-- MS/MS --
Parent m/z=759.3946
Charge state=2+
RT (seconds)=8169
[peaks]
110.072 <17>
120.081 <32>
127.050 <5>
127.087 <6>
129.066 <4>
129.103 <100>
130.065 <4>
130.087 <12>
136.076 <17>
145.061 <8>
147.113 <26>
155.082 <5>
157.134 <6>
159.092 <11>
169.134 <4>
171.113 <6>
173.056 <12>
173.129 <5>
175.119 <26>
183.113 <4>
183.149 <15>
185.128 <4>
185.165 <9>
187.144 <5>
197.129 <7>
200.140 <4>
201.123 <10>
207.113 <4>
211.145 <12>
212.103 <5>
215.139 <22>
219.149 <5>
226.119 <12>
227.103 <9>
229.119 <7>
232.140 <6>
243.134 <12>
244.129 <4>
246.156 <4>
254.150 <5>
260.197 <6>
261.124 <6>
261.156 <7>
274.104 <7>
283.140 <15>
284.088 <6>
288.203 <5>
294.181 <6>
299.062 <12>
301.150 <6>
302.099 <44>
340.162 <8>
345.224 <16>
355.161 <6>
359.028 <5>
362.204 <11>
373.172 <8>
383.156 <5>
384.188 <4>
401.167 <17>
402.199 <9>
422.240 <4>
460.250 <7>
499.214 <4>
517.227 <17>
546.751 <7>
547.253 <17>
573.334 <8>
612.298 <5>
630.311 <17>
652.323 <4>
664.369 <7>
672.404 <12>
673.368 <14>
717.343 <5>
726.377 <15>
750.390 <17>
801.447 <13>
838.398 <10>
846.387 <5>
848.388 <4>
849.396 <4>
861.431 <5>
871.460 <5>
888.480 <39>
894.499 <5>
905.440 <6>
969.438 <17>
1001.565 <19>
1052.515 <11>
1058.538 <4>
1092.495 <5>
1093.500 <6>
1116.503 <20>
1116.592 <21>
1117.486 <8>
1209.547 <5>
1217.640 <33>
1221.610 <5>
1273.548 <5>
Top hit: GDKTDLSEVLDVAR
Confidence: 0.99
Formula: C63H108N18O25; Intensity explained: 32%; Bond coverage: 12 of 13; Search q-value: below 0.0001; Precursor neutral mass: 1516.775 Da; Order not fixed by the main ion series: G1-D2
Peak labels:
888.480	y8
1217.640	y11
175.119	y1
1116.592	y10
1001.565	y9
517.227	b5
630.311	b6
750.390	precursor-18^2
345.224	y3
283.140	b3-18
673.368	y12^2
801.447	y7
173.056	b2
672.404	y6
402.199	b4
145.061	a2
573.334	y5
460.250	y4
664.369	y12-18^2
301.150	b3
717.343	b7
612.298	b6-18
846.387	b8
871.460	y8-17
1058.538	b10
384.188	b4-18
499.214	b5-18
246.156	y2

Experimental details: The biological source of the sample is Drosophila melanogaster. The study asks how the E3 ubiquitin ligase Hakai contributes to the m6A mRNA methyltransferase complex in Drosophila S2R+ cells. Proteome analyses compared Hakai-depleted cells with lacZ dsRNA control cells using SILAC forward and reverse label swaps, and label-free proteomes were acquired for control knockdowns. Sample conditions: strain: S2R+; material: cells; genotype: control knockdown (lacZ dsRNA). Protease for the digest: trypsin. Instrument used: Q Exactive Plus. Fragmentation used: HCD.